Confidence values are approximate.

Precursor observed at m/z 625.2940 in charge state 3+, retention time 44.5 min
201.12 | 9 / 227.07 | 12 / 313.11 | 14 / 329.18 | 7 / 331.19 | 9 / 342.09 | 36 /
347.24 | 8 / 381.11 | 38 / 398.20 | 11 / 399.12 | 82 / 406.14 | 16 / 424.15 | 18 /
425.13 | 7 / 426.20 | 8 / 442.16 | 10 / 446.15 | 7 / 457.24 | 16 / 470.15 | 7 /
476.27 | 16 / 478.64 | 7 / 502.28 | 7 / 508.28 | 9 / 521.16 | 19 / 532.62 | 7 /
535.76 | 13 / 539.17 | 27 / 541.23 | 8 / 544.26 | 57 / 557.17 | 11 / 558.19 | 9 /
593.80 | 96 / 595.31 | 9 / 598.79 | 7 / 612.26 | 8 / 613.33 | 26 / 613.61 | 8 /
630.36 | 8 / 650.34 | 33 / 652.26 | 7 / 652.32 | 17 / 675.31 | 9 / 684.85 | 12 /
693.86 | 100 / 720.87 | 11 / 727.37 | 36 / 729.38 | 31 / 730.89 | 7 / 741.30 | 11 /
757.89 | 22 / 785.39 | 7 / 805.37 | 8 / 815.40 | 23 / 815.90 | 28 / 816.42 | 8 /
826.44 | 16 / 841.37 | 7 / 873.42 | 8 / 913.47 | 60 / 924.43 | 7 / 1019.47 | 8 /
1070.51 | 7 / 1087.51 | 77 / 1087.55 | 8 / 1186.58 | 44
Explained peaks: int SI 201.12, b2-H2O 227.07, int GASI 329.18, b3-H2O 342.09, b4-H2O 399.12, y8++ 457.24, b5-H2O 470.15, y4 476.27, y9-NH3++ 535.76, y9++ 544.26, y10++ 593.80, y5-H2O 595.31, y5 613.33, y11++ 650.34, y12-H2O++ 684.85, y12++ 693.86, y13-NH3++ 720.87, y6 727.37, y13++ 729.38, y14++ 757.89, y15++ 815.40, y15++ M+1 815.90, y7 826.44, y8 913.47, y9-NH3 1070.51, y9 1087.51, y10 1186.58
Potential peptides: {"EDDGASIVC(+71.04)SVNHESLK": 0.99}
Modifications: propionamide on C9; Chemical formula: C76H124N22O31S; Bonds covered: 12 of 16; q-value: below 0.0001; Protein: Cell adhesion molecule 3 (CADM3, Q8N126); Species: Homo sapiens; Order not fixed by the main ion series: E1-D2, E14-K17

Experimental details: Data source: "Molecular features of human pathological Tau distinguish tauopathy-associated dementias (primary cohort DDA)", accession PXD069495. organism=Homo sapiens. Experimental condition: material: cerebral cortex; clinical group: chronic traumatic encephalopathy; extract: sarkosyl-insoluble fraction. Proteins were proteolysed with trypsin. Measurements were performed with timsTOF Pro as the instrument.